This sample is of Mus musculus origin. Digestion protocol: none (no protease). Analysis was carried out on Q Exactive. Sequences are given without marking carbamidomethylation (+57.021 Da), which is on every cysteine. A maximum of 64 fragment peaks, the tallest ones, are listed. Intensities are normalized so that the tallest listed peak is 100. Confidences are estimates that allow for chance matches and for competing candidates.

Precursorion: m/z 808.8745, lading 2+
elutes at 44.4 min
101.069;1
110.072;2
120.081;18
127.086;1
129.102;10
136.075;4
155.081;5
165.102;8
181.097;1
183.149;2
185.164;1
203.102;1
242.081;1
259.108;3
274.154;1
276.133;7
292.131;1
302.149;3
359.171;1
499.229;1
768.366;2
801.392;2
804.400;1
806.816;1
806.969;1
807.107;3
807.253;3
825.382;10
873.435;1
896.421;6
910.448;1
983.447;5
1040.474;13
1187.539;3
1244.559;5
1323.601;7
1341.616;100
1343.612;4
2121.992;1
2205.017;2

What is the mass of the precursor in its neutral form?
The expression (m/z − 1.00728) × 2 evaluates to 1615.734 Da.

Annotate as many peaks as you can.
y7 = 768.366, y8 = 825.382, y9 = 896.421, y10 = 983.447, y11 = 1040.474, y12 = 1187.539, y13 = 1244.559, y14 = 1341.616, b2 = 276.133, y14-18 = 1323.601, b2-17 = 259.108, internal PG-28 = 127.086, internal PG = 155.081, internal PGF = 302.149, internal PGFG = 359.171, imm Q = 101.069, imm F = 120.081

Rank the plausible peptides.
FQPGFGSAGGSNTFSR
Match confidence: near certain, 99%
Alternative assignments: none

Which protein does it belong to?
Keratin, type II cytoskeletal 8 (Krt8, P11679), residues 448 to 463.

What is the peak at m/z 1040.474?
m/z 1040.474 represents y11, namely the last 11 residues (GSAGGSNTFSR), charge 1+.